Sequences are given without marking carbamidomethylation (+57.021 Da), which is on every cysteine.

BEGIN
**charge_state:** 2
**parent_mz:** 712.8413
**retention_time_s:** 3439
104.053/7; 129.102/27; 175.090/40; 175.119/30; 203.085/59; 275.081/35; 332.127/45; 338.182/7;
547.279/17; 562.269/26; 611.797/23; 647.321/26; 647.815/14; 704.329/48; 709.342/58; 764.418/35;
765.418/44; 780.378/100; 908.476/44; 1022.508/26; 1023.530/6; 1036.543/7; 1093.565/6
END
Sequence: MAEANKAFSHYR
Confidence in the match: confident
Elemental formula: C62H93N19O18S
Monoisotopic mass: 1423.6667 Da
Error: +1.0 ppm
Share of listed intensity explained: 77%
Bond coverage: 10 of 11
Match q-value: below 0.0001
Organism: Pseudomonas putida
Measured neutral mass: 1423.668 Da
Residues the ladder does not order: S9-H10
Assigned peaks: 175.119 = y1, 338.182 = y2, 562.269 = y4, 709.342 = y5, 780.378 = y6, 908.476 = y7, 1022.508 = y8, 1093.565 = y9, 547.279 = y9++, 611.797 = y10++, 647.321 = y11++, 203.085 = b2, 332.127 = b3, 175.090 = a2, 704.329 = precursor-NH3++, 104.053 = immonium M

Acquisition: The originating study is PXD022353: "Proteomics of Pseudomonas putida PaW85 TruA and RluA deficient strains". The sample under study is from Pseudomonas putida KT2440. Conditions of this sample: strain: PaW85 (KT2440 isogenic); material: whole cells; genotype: wild type; medium: M9 glucose + casamino acids; time: mid-log phase. Protein digestion was performed with trypsin. Spectra from LTQ Orbitrap XL.